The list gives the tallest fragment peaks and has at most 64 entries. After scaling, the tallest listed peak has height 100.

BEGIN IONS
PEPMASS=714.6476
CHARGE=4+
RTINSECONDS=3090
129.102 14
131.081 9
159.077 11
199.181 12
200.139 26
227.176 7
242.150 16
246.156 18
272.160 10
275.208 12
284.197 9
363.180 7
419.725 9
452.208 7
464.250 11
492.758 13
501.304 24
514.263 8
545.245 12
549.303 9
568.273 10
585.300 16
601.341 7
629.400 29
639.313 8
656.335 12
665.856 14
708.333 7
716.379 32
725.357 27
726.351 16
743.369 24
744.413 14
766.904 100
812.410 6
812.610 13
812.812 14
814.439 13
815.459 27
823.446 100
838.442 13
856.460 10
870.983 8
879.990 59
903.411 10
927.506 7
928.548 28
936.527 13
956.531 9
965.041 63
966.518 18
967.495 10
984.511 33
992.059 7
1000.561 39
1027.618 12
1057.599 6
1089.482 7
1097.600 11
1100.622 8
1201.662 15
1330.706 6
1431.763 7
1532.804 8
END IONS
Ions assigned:
- 275.208: y2 +KK
- 501.304: y4 +PE
- 629.400: y5 +K
- 815.459: y7 +AD
- 928.548: y8 +I
- 1027.618: y9 +V
- 1201.662: y10 +C[Propionamide]
- 601.341: y10^2+
- 1330.706: y11 +E
- 665.856: y11^2+
- 1431.763: y12 +T
- 716.379: y12^2+
- 1532.804: y13 +T
- 766.904: y13^2+
- 823.446: y14^2+ +L
- 549.303: y14^3+
- 879.990: y15^2+ +L
- 936.527: y16^2+ +L
- 965.041: y17^2+ +G
- 1000.561: y18^2+ +A
- 1100.622: y20^2+ +SI
- 159.077: b2 +SA
- 272.160: b3 +L
- 514.263: b5 +QN
- 585.300: b6 +A
- 656.335: b7 +A
- 743.369: b8 +S
- 856.460: b9 +I
- 984.511: b11 +AG
- 1097.600: b12 +L
- 129.102: y1-H2O
- 242.150: y4-H2O^2+
- 814.439: y14-H2O^2+
- 870.983: y15-H2O^2+
- 956.531: y17-NH3^2+
- 568.273: b6-NH3
- 639.313: b7-NH3
- 725.357: b8-H2O
- 838.442: b9-H2O
- 967.495: b11-NH3
- 131.081: a2
- 199.181: internal LL-CO
- 227.176: internal LL
- 284.197: internal GLL
ID: SALQNAASIAGLLLTTEC[Propionamide]VIADKPEKK
Probability correct: 0.90
Modified residues: propionamide on C18 | Formula: C124H215N33O41S | Monoisotopic mass: 2854.5474 Da | Precursor mass error: +4.9 ppm | Share of listed intensity explained: 80% | Backbone bonds with an ion: 21 of 26 | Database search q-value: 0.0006 | Source protein: Chaperonin GroEL (groEL, B2UKV8) | Location: 501-527 | Protein's organism: Akkermansia muciniphila | Observed mass: 2854.561 Da | Residues the ladder does not order: S1-A2, Q4-N5, A21-D22, P24-E25

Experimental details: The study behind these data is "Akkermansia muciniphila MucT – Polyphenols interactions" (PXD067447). Sample origin: Akkermansia muciniphila ATCC BAA-835. Conditions of this sample: strain: MucT (ATCC BAA-835); material: cells; medium: basal medium; treatment: vehicle control; time: 12 h. Digestion was done with trypsin. Instrument: Orbitrap Exploris 480, HCD.